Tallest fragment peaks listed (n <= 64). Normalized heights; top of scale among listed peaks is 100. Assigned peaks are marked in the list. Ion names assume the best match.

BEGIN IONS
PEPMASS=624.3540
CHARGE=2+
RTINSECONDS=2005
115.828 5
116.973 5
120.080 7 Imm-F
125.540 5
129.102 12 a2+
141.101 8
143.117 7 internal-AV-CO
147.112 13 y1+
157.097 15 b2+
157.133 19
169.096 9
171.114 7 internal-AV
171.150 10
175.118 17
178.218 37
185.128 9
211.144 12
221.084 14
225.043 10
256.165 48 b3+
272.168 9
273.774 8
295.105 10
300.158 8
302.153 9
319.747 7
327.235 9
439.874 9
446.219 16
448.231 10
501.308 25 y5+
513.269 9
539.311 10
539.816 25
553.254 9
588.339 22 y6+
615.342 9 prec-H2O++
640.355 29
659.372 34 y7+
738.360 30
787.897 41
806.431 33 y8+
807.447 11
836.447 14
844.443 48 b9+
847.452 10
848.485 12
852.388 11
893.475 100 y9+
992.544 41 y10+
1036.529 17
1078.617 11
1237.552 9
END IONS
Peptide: VGVVSFASPSAVK 0.99
Intensity explained: 45%; Cleavages seen: 9 of 12; Measured neutral mass: 1246.693 Da; Peptide ends: one end was not made by the enzyme; Stretches of unproven order: V1-G2, S10-V12

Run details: The sample is from Pyropia haitanensis. The sample: material: thalli; treatment: desiccation to 5% relative water content. The proteins were cleaved with trypsin. Spectra were recorded on Orbitrap Fusion Lumos using HCD fragmentation.